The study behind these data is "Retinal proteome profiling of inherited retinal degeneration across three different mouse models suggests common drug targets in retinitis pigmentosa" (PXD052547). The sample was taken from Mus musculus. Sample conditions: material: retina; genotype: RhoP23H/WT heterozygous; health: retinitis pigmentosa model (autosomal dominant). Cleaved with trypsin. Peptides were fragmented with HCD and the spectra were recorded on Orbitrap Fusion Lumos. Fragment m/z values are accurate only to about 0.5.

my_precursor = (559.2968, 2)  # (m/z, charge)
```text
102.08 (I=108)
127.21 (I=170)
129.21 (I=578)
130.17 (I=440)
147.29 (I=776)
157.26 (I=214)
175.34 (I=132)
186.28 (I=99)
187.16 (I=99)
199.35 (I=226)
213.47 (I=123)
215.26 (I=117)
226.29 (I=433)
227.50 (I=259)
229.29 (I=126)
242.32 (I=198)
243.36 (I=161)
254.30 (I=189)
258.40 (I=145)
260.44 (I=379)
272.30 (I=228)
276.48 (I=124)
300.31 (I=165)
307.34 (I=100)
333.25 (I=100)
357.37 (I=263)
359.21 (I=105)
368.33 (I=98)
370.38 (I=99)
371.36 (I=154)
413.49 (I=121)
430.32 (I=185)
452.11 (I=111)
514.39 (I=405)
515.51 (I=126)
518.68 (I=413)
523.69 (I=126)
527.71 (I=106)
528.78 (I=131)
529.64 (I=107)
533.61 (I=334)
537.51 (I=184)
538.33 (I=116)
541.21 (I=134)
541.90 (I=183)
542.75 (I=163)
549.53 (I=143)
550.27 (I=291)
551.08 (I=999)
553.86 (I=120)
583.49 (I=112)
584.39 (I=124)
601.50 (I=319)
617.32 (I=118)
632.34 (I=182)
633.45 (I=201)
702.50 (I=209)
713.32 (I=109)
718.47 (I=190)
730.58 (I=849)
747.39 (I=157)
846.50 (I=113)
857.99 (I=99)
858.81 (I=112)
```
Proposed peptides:
* RDELSEQLK (near certain, 99%)
Modifications: none
Formula: C46H80N14O18
Precursor mass error: +1.4 ppm
Explained intensity: 34%
Bonds covered: 6 of 8
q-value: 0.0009
Source protein: Potassium voltage-gated channel subfamily V member 2 (Kcnv2, Q8CFS6)
Protein positions: 215-223
Taxon: Mus musculus
Order not shown by the fragments: R1-D2, E3-L4
Annotated peaks:
m/z 129.21: a1 or y1-H2O
m/z 147.29: y1
m/z 242.32: y2-H2O
m/z 254.30: b2-H2O
m/z 260.44: y2
m/z 272.30: b2
m/z 370.38: y3-H2O
m/z 371.36: y3-NH3
m/z 514.39: b4
m/z 515.51: b4 M+1
m/z 583.49: b5-H2O
m/z 584.39: b5-NH3
m/z 601.50: b5
m/z 730.58: b6
m/z 846.50: y7